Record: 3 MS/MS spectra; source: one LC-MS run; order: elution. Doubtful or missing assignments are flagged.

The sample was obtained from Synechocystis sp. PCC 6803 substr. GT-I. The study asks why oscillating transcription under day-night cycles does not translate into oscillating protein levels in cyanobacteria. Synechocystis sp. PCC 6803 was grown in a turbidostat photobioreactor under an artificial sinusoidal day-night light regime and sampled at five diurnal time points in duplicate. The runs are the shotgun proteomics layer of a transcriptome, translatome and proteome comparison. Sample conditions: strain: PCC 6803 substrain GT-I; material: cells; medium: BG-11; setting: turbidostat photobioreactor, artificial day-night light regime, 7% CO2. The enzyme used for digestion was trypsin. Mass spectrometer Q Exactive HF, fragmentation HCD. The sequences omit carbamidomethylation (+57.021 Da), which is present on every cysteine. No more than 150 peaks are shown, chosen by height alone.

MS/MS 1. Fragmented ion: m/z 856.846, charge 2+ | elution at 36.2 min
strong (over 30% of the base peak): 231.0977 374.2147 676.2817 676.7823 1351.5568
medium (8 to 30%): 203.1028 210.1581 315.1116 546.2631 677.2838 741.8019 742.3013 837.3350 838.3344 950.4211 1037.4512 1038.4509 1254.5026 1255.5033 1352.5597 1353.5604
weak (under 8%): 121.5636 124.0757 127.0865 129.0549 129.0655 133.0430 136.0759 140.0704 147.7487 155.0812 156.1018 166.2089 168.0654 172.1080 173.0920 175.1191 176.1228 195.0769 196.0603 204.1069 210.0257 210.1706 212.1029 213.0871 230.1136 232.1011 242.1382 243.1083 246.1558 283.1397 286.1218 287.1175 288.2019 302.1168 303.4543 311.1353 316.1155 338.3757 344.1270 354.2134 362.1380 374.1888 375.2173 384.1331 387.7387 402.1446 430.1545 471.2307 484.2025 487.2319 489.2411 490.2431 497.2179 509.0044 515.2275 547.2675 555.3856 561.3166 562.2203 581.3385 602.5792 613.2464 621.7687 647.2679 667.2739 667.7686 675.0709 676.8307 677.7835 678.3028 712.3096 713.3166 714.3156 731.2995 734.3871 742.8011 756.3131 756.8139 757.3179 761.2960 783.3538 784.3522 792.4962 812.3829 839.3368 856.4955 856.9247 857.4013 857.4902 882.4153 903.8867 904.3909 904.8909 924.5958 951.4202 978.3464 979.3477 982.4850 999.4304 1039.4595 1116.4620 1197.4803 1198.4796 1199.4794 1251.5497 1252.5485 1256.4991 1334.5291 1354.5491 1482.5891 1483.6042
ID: TEMPGCSLCMGN(+0.98)QAR
Est. probability: 95%
Close rivals: TEMPGCSLCMGNQ(+0.98)AR (5%)
Marked peaks for the leading candidate:
* 127.0865 = int. PG-CO
* 133.0430 = Imm-C(cam)
* 155.0812 = int. PG
* 175.1191 = y1
* 176.1228 = y1 13C
* 203.1028 = a2
* 204.1069 = a2 13C
* 213.0871 = b2-H2O
* 231.0977 = b2
* 232.1011 = b2 13C
* 246.1558 = y2
* 286.1218 = int. MPG
* 315.1116 = int. PGC
* 316.1155 = int. PGC 13C
* 344.1270 = b3-H2O
* 362.1380 = b3
* 374.2147 = y3
* 375.2173 = y3 13C
* 402.1446 = int. PGCS
* 471.2307 = y4-H2O
* 489.2411 = y4
* 490.2431 = y4 13C
* 515.2275 = int. PGCSL
* 546.2631 = y5
* 547.2675 = y5 13C
* 667.2739 = y12-H2O++
* 676.2817 = y12++
* 676.7823 = y12++ 13C
* 677.2838 = y12++ 13C2
* 677.7835 = y12++ 13C3
* 741.8019 = y13++
* 742.3013 = y13++ 13C
* 742.8011 = y13++ 13C2
* 837.3350 = y7
* 838.3344 = y7 13C
* 839.3368 = y7 13C2
* 950.4211 = y8
* 951.4202 = y8 13C
* 1037.4512 = y9
* 1038.4509 = y9 13C
* 1039.4595 = y9 13C2
* 1197.4803 = y10
* 1198.4796 = y10 13C
* 1199.4794 = y10 13C2
* 1254.5026 = y11
* 1255.5033 = y11 13C
* 1256.4991 = y11 13C2
* 1334.5291 = y12-NH3
* 1351.5568 = y12
* 1352.5597 = y12 13C
* 1353.5604 = y12 13C2
* 1482.5891 = y13
* 1483.6042 = y13 13C

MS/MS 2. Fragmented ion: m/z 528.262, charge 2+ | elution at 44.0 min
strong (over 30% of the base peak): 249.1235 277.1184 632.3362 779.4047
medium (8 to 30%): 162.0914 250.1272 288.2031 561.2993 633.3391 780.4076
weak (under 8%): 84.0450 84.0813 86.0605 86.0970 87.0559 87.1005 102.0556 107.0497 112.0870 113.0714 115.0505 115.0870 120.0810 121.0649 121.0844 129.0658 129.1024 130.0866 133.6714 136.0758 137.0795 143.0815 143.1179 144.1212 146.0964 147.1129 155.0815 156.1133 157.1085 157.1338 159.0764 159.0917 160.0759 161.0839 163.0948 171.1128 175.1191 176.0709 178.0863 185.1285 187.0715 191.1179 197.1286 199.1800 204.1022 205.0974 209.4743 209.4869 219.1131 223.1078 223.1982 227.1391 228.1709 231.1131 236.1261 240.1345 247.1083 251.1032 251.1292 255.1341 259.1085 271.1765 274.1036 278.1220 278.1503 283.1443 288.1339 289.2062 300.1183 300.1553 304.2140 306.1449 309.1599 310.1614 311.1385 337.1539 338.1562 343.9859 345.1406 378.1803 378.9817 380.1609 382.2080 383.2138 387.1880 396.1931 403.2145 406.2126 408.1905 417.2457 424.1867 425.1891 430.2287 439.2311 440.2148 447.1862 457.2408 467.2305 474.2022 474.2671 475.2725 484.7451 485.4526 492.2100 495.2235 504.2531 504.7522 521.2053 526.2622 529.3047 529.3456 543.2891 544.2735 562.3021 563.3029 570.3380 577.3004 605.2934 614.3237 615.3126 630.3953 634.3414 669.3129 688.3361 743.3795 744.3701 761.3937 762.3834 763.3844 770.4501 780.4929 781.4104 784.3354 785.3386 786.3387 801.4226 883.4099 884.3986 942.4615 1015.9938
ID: (+26.02)-SYFASGELR
Est. probability: 75%
Marked peaks:
* 84.0450 = Imm-E-H2O
* 86.0605 = a1
* 86.0970 = Imm-L/I
* 87.1005 = Imm-L/I 13C
* 102.0556 = Imm-E
* 112.0870 = Imm-R-NH3
* 120.0810 = Imm-F
* 121.0844 = Imm-F 13C
* 136.0758 = Imm-Y
* 137.0795 = Imm-Y 13C
* 157.1085 = y1-H2O
* 159.0764 = int. AS
* 175.1191 = y1
* 187.0715 = int. GE
* 191.1179 = int. FA-CO
* 219.1131 = int. FA
* 249.1235 = a2
* 250.1272 = a2 13C
* 251.1292 = a2 13C2
* 259.1085 = b2-H2O
* 271.1765 = y2-NH3
* 274.1036 = int. SGE
* 277.1184 = b2
* 278.1220 = b2 13C
* 283.1443 = int. YF-CO
* 288.1339 = int. FAS-H2O
* 288.2031 = y2
* 289.2062 = y2 13C
* 300.1553 = int. GEL
* 306.1449 = int. FAS
* 311.1385 = int. YF
* 345.1406 = int. ASGE
* 387.1880 = int. SGEL
* 396.1931 = a3
* 417.2457 = y3
* 424.1867 = b3
* 425.1891 = b3 13C
* 457.2408 = y4-NH3
* 467.2305 = a4
* 474.2671 = y4
* 475.2725 = y4 13C
* 495.2235 = b4
* 543.2891 = y5-H2O
* 544.2735 = y5-NH3
* 561.2993 = y5
* 562.3021 = y5 13C
* 563.3029 = y5 13C2
* 614.3237 = y6-H2O
* 615.3126 = y6-NH3
* 632.3362 = y6
* 633.3391 = y6 13C
* 634.3414 = y6 13C2
* 761.3937 = y7-H2O
* 762.3834 = y7-NH3
* 763.3844 = y7-NH3 13C
* 779.4047 = y7
* 780.4076 = y7 13C
* 781.4104 = y7 13C2
* 942.4615 = y8

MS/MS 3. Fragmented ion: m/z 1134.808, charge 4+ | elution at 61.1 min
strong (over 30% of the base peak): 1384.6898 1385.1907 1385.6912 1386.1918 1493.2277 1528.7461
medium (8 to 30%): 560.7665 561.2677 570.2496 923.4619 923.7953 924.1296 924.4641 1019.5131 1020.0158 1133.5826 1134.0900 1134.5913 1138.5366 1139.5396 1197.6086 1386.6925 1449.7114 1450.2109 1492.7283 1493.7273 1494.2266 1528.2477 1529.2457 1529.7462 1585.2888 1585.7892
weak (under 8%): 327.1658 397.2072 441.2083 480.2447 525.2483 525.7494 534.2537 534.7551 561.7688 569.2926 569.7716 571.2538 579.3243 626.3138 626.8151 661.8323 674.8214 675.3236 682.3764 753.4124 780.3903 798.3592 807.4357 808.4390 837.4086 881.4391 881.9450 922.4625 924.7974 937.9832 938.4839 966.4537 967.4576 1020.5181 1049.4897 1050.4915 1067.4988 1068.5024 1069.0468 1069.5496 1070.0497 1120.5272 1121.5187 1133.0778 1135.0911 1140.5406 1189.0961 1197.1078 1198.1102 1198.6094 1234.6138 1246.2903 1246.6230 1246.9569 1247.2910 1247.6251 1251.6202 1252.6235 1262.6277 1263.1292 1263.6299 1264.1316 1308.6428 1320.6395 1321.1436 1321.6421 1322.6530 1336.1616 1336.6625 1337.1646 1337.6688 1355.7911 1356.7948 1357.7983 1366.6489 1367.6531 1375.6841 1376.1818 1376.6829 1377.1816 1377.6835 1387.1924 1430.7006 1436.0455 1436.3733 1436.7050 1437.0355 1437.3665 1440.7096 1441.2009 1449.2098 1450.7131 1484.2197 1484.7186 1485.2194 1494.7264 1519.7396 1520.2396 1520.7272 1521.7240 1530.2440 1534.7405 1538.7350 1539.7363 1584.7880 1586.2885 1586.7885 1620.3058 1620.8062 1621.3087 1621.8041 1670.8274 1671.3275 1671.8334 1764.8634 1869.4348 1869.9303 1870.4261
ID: DIPTQNEPLGETAIASEPFMQQVYIARPEGLTDDLDFERK as its M+2 isotope
Est. probability: 99%
Marked peaks:
* 327.1658 = int. PTQ
* 397.2072 = int. EPLG
* 441.2083 = int. PTQN
* 560.7665 = y9-H2O++
* 561.2677 = y9-H2O++ 13C
* 561.7688 = y9-H2O++ 13C2
* 569.2926 = int. PLGETA
* 569.7716 = y9++
* 570.2496 = int. PTQNE
* 571.2538 = int. PTQNE 13C
* 579.3243 = y4
* 626.3138 = y10++
* 626.8151 = y10++ 13C
* 798.3592 = b7
* 807.4357 = y6
* 808.4390 = y6 13C
* 837.4086 = y14-NH3++
* 881.4391 = y15++
* 881.9450 = y15++ 13C
* 922.4625 = y7
* 923.4619 = y23+++
* 923.7953 = y23+++ 13C
* 924.1296 = y23+++ 13C2
* 924.4641 = y23+++ 13C3
* 937.9832 = y16++
* 938.4839 = y16++ 13C
* 1019.5131 = y17++
* 1020.0158 = y17++ 13C
* 1020.5181 = y17++ 13C2
* 1069.0468 = y18++
* 1069.5496 = y18++ 13C
* 1070.0497 = y18++ 13C2
* 1120.5272 = y9-H2O
* 1121.5187 = y9-NH3
* 1133.0778 = y19++
* 1133.5826 = y19++ 13C
* 1134.0900 = y19++ 13C2
* 1134.5913 = y19++ 13C3
* 1138.5366 = y9
* 1139.5396 = y9 13C
* 1140.5406 = y9 13C2
* 1197.1078 = y20++
* 1197.6086 = y20++ 13C
* 1198.1102 = y20++ 13C2
* 1198.6094 = y20++ 13C3
* 1246.2903 = y33+++
* 1246.6230 = y33+++ 13C
* 1246.9569 = y33+++ 13C2
* 1247.2910 = y33+++ 13C3
* 1251.6202 = y10
* 1252.6235 = y10 13C
* 1262.6277 = y21++
* 1263.1292 = y21++ 13C
* 1263.6299 = y21++ 13C2
* 1264.1316 = y21++ 13C3
* 1308.6428 = y11
* 1336.1616 = y22++
* 1336.6625 = y22++ 13C
* 1337.1646 = y22++ 13C2
* 1337.6688 = y22++ 13C3
* 1366.6489 = b13
* 1367.6531 = b13 13C
* 1375.6841 = y23-H2O++
* 1376.1818 = y23-NH3++
* 1376.6829 = y23-NH3++ 13C
* 1377.1816 = y23-NH3++ 13C2
* 1377.6835 = y23-NH3++ 13C3
* 1384.6898 = y23++
* 1385.1907 = y23++ 13C
* 1385.6912 = y23++ 13C2
* 1386.1918 = y23++ 13C3
* 1436.0455 = y38+++
* 1436.3733 = y38+++ 13C
* 1436.7050 = y38+++ 13C2
* 1437.0355 = y38+++ 13C3
* 1449.2098 = y24++
* 1449.7114 = y24++ 13C
* 1450.2109 = y24++ 13C2
* 1450.7131 = y24++ 13C3
* 1492.7283 = y25++
* 1493.2277 = y25++ 13C
* 1493.7273 = y25++ 13C2
* 1494.2266 = y25++ 13C3
* 1519.7396 = y26-NH3++
* 1520.2396 = y26-NH3++ 13C
* 1528.2477 = y26++
* 1528.7461 = y26++ 13C
* 1529.2457 = y26++ 13C2
* 1529.7462 = y26++ 13C3
* 1534.7405 = y13
* 1584.7880 = y27++
* 1585.2888 = y27++ 13C
* 1585.7892 = y27++ 13C2
* 1586.2885 = y27++ 13C3
* 1620.3058 = y28++
* 1620.8062 = y28++ 13C
* 1621.3087 = y28++ 13C2
* 1621.8041 = y28++ 13C3
* 1670.8274 = y29++
* 1671.3275 = y29++ 13C
* 1671.8334 = y29++ 13C2